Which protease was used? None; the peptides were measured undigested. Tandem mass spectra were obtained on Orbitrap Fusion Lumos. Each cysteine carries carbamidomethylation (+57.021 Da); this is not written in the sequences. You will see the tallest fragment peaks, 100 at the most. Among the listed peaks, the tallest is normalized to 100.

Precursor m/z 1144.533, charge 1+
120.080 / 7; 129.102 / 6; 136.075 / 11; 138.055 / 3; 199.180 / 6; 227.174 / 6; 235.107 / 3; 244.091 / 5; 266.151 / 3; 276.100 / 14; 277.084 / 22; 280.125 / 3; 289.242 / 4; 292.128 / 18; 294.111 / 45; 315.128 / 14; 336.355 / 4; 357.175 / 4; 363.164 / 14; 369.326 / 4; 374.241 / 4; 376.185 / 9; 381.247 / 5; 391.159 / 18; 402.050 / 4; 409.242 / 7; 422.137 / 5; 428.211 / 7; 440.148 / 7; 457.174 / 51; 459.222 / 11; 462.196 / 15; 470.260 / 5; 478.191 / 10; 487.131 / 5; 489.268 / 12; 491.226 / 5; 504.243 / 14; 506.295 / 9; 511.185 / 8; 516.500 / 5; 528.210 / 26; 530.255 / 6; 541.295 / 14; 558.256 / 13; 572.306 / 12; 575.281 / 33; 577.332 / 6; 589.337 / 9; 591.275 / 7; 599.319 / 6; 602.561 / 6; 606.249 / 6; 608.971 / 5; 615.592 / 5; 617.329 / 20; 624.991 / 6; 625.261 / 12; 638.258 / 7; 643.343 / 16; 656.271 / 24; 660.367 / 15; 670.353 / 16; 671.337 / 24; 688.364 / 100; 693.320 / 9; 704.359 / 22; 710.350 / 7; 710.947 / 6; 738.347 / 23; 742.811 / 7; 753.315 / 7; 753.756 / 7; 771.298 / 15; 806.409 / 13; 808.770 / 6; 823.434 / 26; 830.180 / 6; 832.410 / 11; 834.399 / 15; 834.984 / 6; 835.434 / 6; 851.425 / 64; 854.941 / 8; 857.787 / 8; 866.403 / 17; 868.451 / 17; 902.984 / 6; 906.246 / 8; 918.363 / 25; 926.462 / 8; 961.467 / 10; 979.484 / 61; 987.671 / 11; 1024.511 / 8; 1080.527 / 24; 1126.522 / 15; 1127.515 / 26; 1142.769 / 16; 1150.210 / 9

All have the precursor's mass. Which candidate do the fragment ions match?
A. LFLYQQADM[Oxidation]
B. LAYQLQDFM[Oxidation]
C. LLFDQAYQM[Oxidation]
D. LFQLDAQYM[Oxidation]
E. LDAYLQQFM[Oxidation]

C, sequence LLFDQAYQM[Oxidation].

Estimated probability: 0.99
Annotation:
ion	m/z
imm F	120.08
imm Y	136.08
a2	199.18
b2	227.17
internal AY	235.11
internal DQ	244.09
y2-H2O	276.10
internal YQ	292.13
y2	294.11
internal DQA	315.13
internal QAY	363.16
b3	374.24
internal LFD	376.19
internal FDQ	391.16
y3	457.17
internal FDQA	462.20
internal DQAY	478.19
b4	489.27
internal QAYQ	491.23
internal LFDQ	504.24
y4-NH3	511.19
y4	528.21
b5-H2O	599.32
b5	617.33
y5	656.27
a6	660.37
b6-H2O	670.35
b6-NH3	671.34
b6	688.36
y6	771.30
a7	823.43
b7-NH3	834.40
b7	851.43
y7	918.36
b8-H2O	961.47
b8	979.48
prec-CH4SO	1080.53
prec-H2O	1126.52
prec-NH3	1127.52